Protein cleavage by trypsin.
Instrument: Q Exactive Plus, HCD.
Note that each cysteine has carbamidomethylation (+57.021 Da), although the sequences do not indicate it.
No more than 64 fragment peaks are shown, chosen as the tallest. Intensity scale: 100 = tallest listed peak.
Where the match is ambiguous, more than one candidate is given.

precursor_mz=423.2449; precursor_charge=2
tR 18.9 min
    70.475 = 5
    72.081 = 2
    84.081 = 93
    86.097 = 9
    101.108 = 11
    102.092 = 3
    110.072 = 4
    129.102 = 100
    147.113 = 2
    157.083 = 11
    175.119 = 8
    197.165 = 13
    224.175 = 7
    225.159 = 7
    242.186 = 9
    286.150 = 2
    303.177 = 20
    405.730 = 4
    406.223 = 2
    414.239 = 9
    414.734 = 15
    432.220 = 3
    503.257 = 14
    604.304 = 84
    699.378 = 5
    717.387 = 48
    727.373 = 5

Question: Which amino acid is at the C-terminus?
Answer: Arginine, i.e. R.

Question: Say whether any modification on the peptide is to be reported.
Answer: None to report.

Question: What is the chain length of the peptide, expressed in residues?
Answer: Length: 7 residues.

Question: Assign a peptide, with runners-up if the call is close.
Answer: KLTAEQR 0.99

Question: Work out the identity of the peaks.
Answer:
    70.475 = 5 n/a
    72.081 = 2 n/a
    84.081 = 93 immonium K-NH3
    86.097 = 9 immonium L/I
    101.108 = 11 a1
    102.092 = 3 n/a
    110.072 = 4 n/a
    129.102 = 100 n/a
    147.113 = 2 n/a
    157.083 = 11 n/a
    175.119 = 8 y1
    197.165 = 13 n/a
    224.175 = 7 b2-H2O
    225.159 = 7 b2-NH3
    242.186 = 9 b2
    286.150 = 2 y2-NH3
    303.177 = 20 y2
    405.730 = 4 n/a
    406.223 = 2 n/a
    414.239 = 9 parent-H2O(2+)
    414.734 = 15 parent-NH3(2+)
    432.220 = 3 y3
    503.257 = 14 y4
    604.304 = 84 y5
    699.378 = 5 y6-H2O
    717.387 = 48 y6
    727.373 = 5 n/a

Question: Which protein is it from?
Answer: U4/U6 small nuclear ribonucleoprotein Prp3 (PRPF3, O43395), residues 519 to 525.

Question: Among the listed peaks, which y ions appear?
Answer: y1, y2, y3, y4, y5 and y6.

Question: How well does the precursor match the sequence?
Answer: Calculated m/z 423.2456 implies an error of -1.7 ppm.

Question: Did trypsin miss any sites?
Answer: 1, C-terminal to K1.